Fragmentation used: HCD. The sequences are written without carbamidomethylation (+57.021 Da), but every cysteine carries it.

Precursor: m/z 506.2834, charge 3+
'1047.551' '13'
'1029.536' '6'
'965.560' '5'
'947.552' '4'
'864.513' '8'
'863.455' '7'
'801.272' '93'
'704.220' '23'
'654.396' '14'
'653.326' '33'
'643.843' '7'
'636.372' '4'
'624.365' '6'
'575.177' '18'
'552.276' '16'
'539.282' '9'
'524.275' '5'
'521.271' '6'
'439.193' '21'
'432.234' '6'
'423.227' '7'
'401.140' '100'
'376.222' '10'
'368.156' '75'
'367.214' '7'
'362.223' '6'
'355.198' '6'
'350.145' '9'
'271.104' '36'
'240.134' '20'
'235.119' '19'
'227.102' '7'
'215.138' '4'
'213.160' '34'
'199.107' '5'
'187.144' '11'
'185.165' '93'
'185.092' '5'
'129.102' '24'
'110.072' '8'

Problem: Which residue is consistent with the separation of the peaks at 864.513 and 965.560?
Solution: The spacing of 101.047 matches threonine (T), whose residue mass is 101.048.

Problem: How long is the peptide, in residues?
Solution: Its length is 14 residues.

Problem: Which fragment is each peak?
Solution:
| m/z | ion |
|---|---|
| 110.072 | imm H |
| 185.092 | int. PS |
| 185.165 | a(2) |
| 187.144 | int. LT-CO |
| 213.160 | b(2) |
| 215.138 | int. LT |
| 235.119 | int. PH |
| 271.104 | y(2) |
| 350.145 | y(3)-H2O |
| 355.198 | int. EKP |
| 367.214 | b(7)-H2O^2 |
| 368.156 | y(3) |
| 376.222 | b(7)^2 |
| 423.227 | y(8)-H2O^2 |
| 432.234 | y(8)^2 |
| 439.193 | y(4) |
| 524.275 | y(10)^2 |
| 552.276 | y(5) |
| 636.372 | b(6)-H2O |
| 643.843 | y(12)-H2O^2 |
| 653.326 | y(6) |
| 863.455 | y(8) |
| 864.513 | b(8) |
| 947.552 | b(9)-H2O |
| 965.560 | b(9) |
| 1029.536 | y(10)-H2O |
| 1047.551 | y(10) |

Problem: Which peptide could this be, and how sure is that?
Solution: LVEKPSPLTLAPHD (prob. 0.99)

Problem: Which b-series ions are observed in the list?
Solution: b2, b7, b8 and b9.